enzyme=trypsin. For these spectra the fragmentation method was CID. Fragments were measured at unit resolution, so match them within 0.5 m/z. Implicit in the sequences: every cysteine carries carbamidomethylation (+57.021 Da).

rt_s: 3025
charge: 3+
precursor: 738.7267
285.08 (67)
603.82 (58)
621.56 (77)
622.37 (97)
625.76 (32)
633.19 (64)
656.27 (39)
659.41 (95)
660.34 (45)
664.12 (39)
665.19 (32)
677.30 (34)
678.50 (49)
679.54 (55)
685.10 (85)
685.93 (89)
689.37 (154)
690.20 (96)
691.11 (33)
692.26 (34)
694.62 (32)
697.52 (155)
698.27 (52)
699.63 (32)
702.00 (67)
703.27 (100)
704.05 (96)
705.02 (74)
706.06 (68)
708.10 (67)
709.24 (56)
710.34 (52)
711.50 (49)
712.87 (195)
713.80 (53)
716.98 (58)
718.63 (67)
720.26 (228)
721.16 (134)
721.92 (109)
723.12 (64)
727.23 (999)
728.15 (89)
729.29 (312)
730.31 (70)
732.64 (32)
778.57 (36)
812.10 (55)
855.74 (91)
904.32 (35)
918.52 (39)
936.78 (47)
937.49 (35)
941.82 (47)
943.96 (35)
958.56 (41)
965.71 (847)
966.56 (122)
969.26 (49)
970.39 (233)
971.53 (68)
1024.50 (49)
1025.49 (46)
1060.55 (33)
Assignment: FHGYSPAVVTGKPVDLGGSLGR, probability 99%
PTMs: none; Share of listed intensity explained: 27%; Bond coverage: 8 of 21; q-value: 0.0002; Observed mass: 2213.158 Da
Fragment annotation:
ion	m/z
b2	285.08
y7	659.41
y7 13C	660.34
y14²⁺	678.50
b6	689.37
b15²⁺	778.57
y17²⁺	812.10
y18²⁺	855.74
b9	958.56
y20²⁺	965.71
y10	970.39
y10 13C	971.53